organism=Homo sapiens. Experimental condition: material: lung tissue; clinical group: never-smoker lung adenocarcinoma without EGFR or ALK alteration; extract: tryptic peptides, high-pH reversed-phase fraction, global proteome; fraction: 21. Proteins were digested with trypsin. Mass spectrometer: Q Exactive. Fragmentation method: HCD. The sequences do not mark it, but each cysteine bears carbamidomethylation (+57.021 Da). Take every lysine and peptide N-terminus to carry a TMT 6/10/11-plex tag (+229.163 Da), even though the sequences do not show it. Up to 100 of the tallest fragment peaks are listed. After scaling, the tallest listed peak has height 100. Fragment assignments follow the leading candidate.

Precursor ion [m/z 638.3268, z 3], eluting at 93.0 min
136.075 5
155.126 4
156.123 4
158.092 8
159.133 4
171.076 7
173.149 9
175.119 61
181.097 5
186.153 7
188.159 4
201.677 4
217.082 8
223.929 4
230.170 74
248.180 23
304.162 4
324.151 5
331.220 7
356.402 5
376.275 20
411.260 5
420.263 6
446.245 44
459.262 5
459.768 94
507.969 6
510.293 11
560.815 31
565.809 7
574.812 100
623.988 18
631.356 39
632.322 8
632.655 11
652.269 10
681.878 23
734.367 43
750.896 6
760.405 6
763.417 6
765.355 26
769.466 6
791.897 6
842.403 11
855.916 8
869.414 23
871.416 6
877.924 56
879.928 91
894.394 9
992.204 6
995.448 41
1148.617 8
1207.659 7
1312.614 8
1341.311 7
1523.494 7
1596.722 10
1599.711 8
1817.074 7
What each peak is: 175.119 = y1 +R | 304.162 = y2 +E | 652.269 = y5 +TCS | 765.355 = y6 +I | 894.394 = y7 +E | 995.448 = y8 +T | 734.367 = y10^2 +KD | 331.220 = b1 +T | 446.245 = b2 +D | 459.768 = b4^2 +KD | 510.293 = b5^2 +T | 1148.617 = b6 +E | 574.812 = b6^2 | 631.356 = b7^2 +I | 681.878 = b8^2 +T | 158.092 = y1-NH3 | 565.809 = b6-H2O^2 | 632.322 = precursor-H2O^3 | 632.655 = precursor-NH3^3 | 217.082 = internal DT | 230.170 = intact tag
Shortlist:
1) TDKDTEITCSER (99%)
Precursor mass error: -1.5 ppm | Matched intensity: 58% | Cleavages seen: 9 of 11 | From protein: Epithelial cell adhesion molecule (EPCAM, P16422) | Species: Homo sapiens | Observed mass: 1911.959 Da